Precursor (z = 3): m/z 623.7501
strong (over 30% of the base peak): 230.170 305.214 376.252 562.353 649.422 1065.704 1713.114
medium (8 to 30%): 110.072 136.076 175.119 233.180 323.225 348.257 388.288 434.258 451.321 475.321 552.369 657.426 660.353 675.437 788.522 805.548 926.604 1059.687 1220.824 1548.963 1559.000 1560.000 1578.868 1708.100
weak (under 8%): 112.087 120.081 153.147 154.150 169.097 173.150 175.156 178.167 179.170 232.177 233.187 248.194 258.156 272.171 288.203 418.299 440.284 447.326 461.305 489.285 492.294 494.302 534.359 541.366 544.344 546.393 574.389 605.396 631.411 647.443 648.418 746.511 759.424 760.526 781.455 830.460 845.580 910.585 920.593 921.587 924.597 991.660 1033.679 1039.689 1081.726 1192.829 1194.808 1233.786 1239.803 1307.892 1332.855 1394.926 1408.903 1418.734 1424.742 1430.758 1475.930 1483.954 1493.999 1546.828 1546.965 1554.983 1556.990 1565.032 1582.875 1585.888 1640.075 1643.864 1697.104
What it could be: {"[TMTpro]-AVSLLK[TMTpro]PTK[TMTpro]": "99%"}
Modified residues: a TMTpro tag on the N-terminus, a TMTpro tag on K6 and a TMTpro tag on K9
Chemical formula: C68[13C]21H156N14[15N]6O21
Calculated monoisotopic mass: 1868.2281 Da
Bonds covered: 8 of 8
Taxon: Homo sapiens
Precursor neutral mass: 1868.228 Da
Termini: one end was not made by the enzyme
Order taken from the database: none
Annotated peaks:
tag ion: 305.214
a1: 348.257
b1: 376.252
a2: 447.326
y1: 451.321
b2: 475.321
a3: 534.359
y4^2: 541.366
b3-H2O: 544.344
y2: 552.369
b3: 562.353
y3-H2O: 631.411
a4: 647.443
y3: 649.422
b4-H2O: 657.426
b4: 675.437
int(SLLK[TMTpro]): 746.511
a5: 760.526
b5: 788.522
y4: 1081.726
a6: 1192.829
y5: 1194.808
b6: 1220.824
y6: 1307.892
y7: 1394.926
y8: 1493.999

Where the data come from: organism=Homo sapiens. Protease for the digest: trypsin. Mass spectrometer: Q Exactive HF-X. Multiply charged fragments may be listed at their singly charged m/z, since the data were charge-deconvoluted.